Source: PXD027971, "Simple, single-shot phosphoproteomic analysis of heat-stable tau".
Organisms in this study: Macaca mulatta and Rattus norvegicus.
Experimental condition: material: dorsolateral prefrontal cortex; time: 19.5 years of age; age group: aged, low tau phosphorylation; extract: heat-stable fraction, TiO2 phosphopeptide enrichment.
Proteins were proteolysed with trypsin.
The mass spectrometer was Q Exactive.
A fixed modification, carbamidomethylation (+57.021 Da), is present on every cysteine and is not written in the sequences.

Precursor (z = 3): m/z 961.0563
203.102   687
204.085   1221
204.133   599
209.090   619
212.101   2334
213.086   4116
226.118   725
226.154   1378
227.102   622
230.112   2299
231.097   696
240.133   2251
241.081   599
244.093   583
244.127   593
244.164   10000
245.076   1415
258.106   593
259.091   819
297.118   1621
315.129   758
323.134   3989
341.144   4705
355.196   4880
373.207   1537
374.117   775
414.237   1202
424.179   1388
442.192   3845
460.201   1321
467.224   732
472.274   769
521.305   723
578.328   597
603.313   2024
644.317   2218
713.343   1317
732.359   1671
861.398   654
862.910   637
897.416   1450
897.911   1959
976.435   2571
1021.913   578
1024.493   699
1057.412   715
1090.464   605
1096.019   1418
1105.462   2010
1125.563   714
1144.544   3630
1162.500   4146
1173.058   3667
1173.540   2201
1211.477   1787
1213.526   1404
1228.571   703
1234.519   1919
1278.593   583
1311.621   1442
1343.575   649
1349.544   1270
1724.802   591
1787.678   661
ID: ETQTPLATHQS[Phospho]EEDEEDEEMVEPK, likely, 65%; ETQTPLAT[Phospho]HQSEEDEEDEEMVEPK, unlikely, 35%
The doubt is over which residue is modified.
Observed mass: 2880.147 Da
Marked peaks (first sequence):
244.164 → y2
373.207 → y3
472.274 → y4
603.313 → y5
732.359 → y6
861.398 → y7
976.435 → y8
1105.462 → y9
1234.519 → y10
1349.544 → y11
1211.477 → y20^2
231.097 → b2
460.201 → b4
226.154 → y2-18
355.196 → y3-18
1021.913 → y17-98^2
1057.412 → y18-98^2
1162.500 → y20-98^2
213.086 → b2-18
341.144 → b3-18
442.192 → b4-18
203.102 → a2
209.090 → internal EP-18
212.101 → internal TQ-18
227.102 → internal EP
230.112 → internal TQ
241.081 → internal EE-18
245.076 → internal ED
259.091 → internal EE
374.117 → internal EED